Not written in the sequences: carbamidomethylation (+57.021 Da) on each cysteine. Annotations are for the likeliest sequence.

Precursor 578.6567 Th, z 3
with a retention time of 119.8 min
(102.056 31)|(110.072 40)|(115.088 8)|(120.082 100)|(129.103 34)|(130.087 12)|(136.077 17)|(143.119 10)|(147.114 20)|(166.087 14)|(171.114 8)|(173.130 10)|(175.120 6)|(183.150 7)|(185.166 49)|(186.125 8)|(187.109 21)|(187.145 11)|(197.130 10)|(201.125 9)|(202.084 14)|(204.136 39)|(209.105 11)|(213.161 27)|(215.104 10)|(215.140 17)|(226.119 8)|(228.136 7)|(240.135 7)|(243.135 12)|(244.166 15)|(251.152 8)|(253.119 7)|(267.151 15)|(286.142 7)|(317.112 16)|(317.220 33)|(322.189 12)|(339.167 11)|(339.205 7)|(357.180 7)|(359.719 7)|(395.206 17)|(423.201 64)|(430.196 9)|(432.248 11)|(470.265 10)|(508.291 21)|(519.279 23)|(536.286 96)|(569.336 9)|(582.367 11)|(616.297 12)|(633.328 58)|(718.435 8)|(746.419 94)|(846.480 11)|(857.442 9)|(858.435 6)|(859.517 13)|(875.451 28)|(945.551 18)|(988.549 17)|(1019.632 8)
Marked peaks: [(147.11, "y1"), (204.14, "y2"), (317.22, "y3"), (432.25, "y4"), (519.28, "y5"), (875.45, "y8"), (215.10, "b2"), (286.14, "b3"), (423.20, "b4"), (536.29, "b5"), (746.42, "b7"), (988.55, "b9"), (129.10, "y1-H2O"), (130.09, "y1-NH3"), (186.13, "y2-H2O"), (616.30, "y6-NH3"), (857.44, "y8-H2O"), (187.11, "a2"), (395.21, "a4"), (508.29, "a5"), (143.12, "VA-CO internal"), (171.11, "VA internal"), (202.08, "NS internal"), (209.11, "AH internal"), (215.14, "IE-CO internal"), (228.14, "LN internal"), (243.14, "IE internal"), (251.15, "HL internal"), (317.11, "NSD internal"), (322.19, "AHL internal"), (339.17, "ELN-H2O internal"), (357.18, "ELN internal"), (430.20, "LNSD internal"), (470.27, "IELN internal"), (102.06, "immonium E"), (110.07, "immonium H")]
Best hit: DVAHLPLIELNSDLGK
Est. probability: 99%
Modifications: none | Bonds covered: 12 of 15 | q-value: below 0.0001 | Species: Candida albicans | Neutral mass: 1732.948 Da

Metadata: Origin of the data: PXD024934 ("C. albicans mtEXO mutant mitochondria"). Derived from Candida albicans. Sample details: material: isolated mitochondria; extract: FASP trypsin digest. Cleaved with trypsin. Data were collected with HCD fragmentation on LTQ Orbitrap Elite.